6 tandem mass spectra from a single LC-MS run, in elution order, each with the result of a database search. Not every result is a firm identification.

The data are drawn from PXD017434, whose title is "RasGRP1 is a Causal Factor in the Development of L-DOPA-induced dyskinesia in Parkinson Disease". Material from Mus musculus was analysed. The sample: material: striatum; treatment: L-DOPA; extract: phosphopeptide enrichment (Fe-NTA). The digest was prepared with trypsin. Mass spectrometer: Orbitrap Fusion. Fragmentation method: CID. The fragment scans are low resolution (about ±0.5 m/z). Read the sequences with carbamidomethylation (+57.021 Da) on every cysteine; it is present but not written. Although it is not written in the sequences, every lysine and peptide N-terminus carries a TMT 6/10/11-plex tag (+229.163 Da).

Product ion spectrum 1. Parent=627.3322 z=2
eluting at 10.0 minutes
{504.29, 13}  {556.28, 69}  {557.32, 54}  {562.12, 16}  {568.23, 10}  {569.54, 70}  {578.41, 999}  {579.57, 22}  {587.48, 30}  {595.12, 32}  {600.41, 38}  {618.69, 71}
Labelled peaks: 600.41 [y5], 556.28 [b3-H3PO4], 578.41 [precursor-H3PO4(2+)]
Sequence: RTS(+79.97)PVQTR
ID confidence: toss-up, 50%
Runners-up: RT(+79.97)SPVQTR, long shot, 5%; something else, toss-up, 45%
The doubt is over which residue is modified.
Precursor neutral mass: 1252.650 Da

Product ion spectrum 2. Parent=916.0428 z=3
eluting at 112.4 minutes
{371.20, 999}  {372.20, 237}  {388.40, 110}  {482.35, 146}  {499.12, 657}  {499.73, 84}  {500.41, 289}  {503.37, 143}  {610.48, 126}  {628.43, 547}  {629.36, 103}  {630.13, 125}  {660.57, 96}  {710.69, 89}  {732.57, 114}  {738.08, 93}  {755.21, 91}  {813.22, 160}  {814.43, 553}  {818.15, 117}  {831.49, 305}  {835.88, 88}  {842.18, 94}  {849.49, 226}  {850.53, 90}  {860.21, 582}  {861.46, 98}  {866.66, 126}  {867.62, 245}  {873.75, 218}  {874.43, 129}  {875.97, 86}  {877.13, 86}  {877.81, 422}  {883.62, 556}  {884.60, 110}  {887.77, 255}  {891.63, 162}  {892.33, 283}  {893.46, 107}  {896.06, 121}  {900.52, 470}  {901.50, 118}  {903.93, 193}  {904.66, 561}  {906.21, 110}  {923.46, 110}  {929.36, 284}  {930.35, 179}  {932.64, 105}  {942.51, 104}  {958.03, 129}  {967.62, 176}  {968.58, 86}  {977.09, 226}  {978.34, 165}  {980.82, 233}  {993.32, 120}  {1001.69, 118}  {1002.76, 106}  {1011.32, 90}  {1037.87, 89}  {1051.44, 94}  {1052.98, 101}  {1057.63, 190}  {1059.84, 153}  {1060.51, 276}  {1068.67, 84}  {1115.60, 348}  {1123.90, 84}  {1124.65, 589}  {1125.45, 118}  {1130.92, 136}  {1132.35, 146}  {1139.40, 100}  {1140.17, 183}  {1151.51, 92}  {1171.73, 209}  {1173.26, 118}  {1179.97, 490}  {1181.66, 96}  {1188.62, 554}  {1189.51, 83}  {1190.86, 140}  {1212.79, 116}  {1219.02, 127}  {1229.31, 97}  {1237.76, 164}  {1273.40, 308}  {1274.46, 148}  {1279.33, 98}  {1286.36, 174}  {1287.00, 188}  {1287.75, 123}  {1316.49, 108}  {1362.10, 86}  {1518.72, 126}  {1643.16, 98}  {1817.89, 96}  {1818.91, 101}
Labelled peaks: 371.20 [y3 +PVR], 499.12 [y4 +Q], 628.43 [y5 +E], 814.43 [y6 +W], 929.36 [y7 +D], 1229.31 [y10 +DNA], 1179.97 [y19(2+)], 503.37 [b3 +SAD], 849.49 [b6 +CSV], 1273.40 [b9 +QT(+79.97)D], 873.75 [b13(2+)], 1059.84 [b16(2+) +ADW], 1124.65 [b17(2+) +E], 1188.62 [b18(2+) +Q], 1286.36 [b20(2+) +PV], 1130.92 [y19-H3PO4(2+)], 860.21 [b14-H3PO4(2+)], 958.03 [b15-H2O(2+)], 1115.60 [b17-H2O(2+)], 1139.40 [b18-H3PO4(2+)], 1237.76 [b20-H3PO4(2+)], 900.52 [b14-H2O(2+) or y15-H3PO4(2+)], 883.62 [precursor-H3PO4(3+)], 372.20 [y3 isotope], 629.36 [y5 isotope], 850.53 [b6 isotope], 930.35 [y7 isotope], 1274.46 [b9 isotope]
Sequence: SADCSVQT(+79.97)DDEDNADWEQPVR
ID confidence: toss-up, 55%
Runners-up: SADCS(+79.97)VQTDDEDNADWEQPVR, toss-up, 45%
The doubt is over which residue is modified.
From protein: Protein bassoon (Bsn, O88737)
Precursor neutral mass: 2745.107 Da

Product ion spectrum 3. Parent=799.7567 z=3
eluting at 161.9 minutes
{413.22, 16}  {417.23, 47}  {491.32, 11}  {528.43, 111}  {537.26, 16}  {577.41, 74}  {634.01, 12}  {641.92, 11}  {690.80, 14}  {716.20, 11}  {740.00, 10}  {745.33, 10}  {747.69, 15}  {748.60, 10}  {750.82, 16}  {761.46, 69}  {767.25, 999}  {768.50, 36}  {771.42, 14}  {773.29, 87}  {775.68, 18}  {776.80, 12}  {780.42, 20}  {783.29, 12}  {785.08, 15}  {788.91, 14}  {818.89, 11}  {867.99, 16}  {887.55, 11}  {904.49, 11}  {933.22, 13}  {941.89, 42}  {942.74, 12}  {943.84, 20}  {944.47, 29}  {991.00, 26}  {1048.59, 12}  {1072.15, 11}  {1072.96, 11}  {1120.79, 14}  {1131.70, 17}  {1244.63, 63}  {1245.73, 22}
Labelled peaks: 417.23 [y3 +NQR], 1244.63 [y12], 944.47 [y16(2+)], 577.41 [b7(2+)], 991.00 [b16(2+)], 528.43 [b7-H3PO4(2+)], 941.89 [b16-H3PO4(2+)], 767.25 [precursor-H3PO4(3+)], 1245.73 [y12 isotope]
Sequence: GGS(+79.97)LKGDIGGLTSALDNQR
ID confidence: near certain, 99%
From protein: Voltage-dependent R-type calcium channel subunit alpha-1E (Cacna1e, Q61290)
Precursor neutral mass: 2396.248 Da

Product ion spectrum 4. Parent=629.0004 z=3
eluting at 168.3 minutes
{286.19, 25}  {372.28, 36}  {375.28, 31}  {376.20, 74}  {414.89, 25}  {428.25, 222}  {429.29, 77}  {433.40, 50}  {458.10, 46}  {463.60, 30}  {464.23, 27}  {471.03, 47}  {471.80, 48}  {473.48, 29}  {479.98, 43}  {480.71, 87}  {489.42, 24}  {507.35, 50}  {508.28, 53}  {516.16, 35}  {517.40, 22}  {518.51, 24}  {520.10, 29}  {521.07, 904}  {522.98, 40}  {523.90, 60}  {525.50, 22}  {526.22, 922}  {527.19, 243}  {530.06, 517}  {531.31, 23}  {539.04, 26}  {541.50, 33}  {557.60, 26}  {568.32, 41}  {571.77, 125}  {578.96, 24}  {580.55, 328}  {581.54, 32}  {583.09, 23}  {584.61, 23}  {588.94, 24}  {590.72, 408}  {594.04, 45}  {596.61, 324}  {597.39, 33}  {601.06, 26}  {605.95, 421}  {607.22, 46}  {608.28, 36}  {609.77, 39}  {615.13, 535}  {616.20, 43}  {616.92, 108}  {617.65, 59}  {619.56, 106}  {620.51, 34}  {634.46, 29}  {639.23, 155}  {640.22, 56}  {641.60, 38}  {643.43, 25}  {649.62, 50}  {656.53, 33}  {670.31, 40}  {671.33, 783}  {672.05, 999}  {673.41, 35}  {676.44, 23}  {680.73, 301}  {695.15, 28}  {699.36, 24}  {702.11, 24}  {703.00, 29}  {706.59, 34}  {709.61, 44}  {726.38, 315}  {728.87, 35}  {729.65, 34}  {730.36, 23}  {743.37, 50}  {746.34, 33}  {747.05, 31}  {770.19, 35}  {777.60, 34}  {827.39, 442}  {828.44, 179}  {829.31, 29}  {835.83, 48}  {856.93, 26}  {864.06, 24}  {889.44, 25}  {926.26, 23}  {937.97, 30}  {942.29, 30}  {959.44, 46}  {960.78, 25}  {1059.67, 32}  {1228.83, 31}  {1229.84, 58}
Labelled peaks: 526.22 [y4], 639.23 [y5 +I], 726.38 [y6 +S], 827.39 [y7 +T], 571.77 [y10(2+) +DTV], 480.71 [b7(2+)], 530.06 [b8(2+) +V], 580.55 [b9(2+) +T], 680.73 [b11(2+) +SI], 428.25 [y4-H3PO4], 619.56 [y11-H2O(2+)], 521.07 [b8-H2O(2+)], 615.13 [b10-H2O(2+)], 671.33 [b11-H2O(2+)], 596.61 [precursor-H3PO4(3+)], 527.19 [y4 isotope], 640.22 [y5 isotope]
Sequence: SSLLLDTVTSIPSS(+79.97)R
ID confidence: likely, 70%
Runners-up: SSLLLDTVTSIPS(+79.97)SR, long shot, 30%
The doubt is over which residue is modified.
From protein: Microtubule-associated protein 1A (Map1a, Q9QYR6)
Precursor neutral mass: 1883.979 Da

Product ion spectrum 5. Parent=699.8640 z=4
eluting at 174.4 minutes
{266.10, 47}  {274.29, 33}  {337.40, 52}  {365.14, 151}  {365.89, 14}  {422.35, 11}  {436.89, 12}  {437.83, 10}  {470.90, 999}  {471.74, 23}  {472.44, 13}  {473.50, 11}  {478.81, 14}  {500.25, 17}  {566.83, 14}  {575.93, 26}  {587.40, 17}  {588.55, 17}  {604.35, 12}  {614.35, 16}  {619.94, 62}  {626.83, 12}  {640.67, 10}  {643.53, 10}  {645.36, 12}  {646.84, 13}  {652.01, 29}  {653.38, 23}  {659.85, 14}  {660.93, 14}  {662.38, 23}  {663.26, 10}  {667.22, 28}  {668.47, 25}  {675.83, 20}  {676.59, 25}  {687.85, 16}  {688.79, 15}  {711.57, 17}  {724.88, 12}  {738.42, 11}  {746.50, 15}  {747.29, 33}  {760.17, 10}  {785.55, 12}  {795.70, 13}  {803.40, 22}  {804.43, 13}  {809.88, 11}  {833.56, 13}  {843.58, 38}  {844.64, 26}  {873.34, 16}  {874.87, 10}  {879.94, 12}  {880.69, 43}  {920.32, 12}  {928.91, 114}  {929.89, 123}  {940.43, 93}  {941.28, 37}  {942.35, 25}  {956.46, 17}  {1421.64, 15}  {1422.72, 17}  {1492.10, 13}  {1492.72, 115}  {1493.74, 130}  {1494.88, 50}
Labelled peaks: 274.29 [y2 +VR], 843.58 [y7], 940.43 [y8 +P], 470.90 [y8(2+)], 1492.72 [b13], 747.29 [b13(2+)], 662.38 [b12-H3PO4(2+)], 928.91 [b17(2+) or b18-H3PO4(2+)], 844.64 [y7 isotope], 941.28 [y8 isotope], 1493.74 [b13 isotope]
Sequence: SVATGPMT(+79.97)PQAAAPPAVPPVFPEVR
ID confidence: near certain, 98%
From protein: G protein-regulated inducer of neurite outgrowth 1 (Gprin1, Q3UNH4)
Precursor neutral mass: 2795.427 Da

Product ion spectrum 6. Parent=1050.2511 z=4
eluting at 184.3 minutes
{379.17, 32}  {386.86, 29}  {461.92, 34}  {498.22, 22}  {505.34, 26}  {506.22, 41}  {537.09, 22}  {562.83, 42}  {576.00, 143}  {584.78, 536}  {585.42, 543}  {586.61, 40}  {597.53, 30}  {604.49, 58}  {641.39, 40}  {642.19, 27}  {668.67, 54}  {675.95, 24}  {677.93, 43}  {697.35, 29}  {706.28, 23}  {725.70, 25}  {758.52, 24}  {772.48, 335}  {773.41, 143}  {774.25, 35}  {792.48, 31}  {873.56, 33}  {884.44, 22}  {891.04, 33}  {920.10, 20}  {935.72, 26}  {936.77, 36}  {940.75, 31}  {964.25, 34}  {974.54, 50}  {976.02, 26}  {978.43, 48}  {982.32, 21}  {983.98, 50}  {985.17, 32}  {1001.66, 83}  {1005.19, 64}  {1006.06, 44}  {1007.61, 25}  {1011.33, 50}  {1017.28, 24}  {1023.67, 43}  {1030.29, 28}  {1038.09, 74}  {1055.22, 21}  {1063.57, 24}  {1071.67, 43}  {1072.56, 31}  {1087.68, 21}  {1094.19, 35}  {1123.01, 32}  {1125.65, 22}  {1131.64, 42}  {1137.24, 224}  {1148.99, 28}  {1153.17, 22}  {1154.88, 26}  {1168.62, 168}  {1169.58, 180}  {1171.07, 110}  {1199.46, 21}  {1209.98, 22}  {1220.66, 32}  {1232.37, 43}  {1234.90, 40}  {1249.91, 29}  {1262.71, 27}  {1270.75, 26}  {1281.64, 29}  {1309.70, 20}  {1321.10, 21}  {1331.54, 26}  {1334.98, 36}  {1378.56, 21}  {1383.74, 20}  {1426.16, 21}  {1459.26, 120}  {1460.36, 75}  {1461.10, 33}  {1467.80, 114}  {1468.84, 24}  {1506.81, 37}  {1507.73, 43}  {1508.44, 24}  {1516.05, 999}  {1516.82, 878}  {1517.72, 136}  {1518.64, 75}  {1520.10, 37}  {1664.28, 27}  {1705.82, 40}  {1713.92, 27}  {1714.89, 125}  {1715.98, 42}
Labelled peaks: 505.34 [y2 +EK], 604.49 [y3 +V], 772.48 [y5 +PA], 873.56 [y6 +T], 974.54 [y7 +T], 1071.67 [y8 +P], 1168.62 [y9 +P], 584.78 [y9(2+)], 1281.64 [y10 +L], 1169.58 [b20(2+)], 1262.71 [b22(2+) +EG], 1459.26 [b25(2+) +DDY], 1516.05 [b26(2+) +L], 576.00 [y9-H2O(2+)], 1714.89 [y14-NH3], 773.41 [y5 isotope], 1072.56 [y8 isotope], 1715.98 [y14-NH3 isotope]
Sequence: GHDLSPLASDILTNTS(+79.97)GSM(+15.99)DEGDDYLPPTTPAVEK
ID confidence: long shot, 25%
Runners-up: GHDLSPLASDILTNTSGS(+79.97)M(+15.99)DEGDDYLPPTTPAVEK, long shot, 25%; GHDLSPLASDILTNT(+79.97)SGSM(+15.99)DEGDDYLPPTTPAVEK, long shot, 15%; GHDLS(+79.97)PLASDILTNTSGSM(+15.99)DEGDDYLPPTTPAVEK, long shot, 10%; something else, long shot, 25%
The doubt is over which residue is modified.
Precursor neutral mass: 4196.975 Da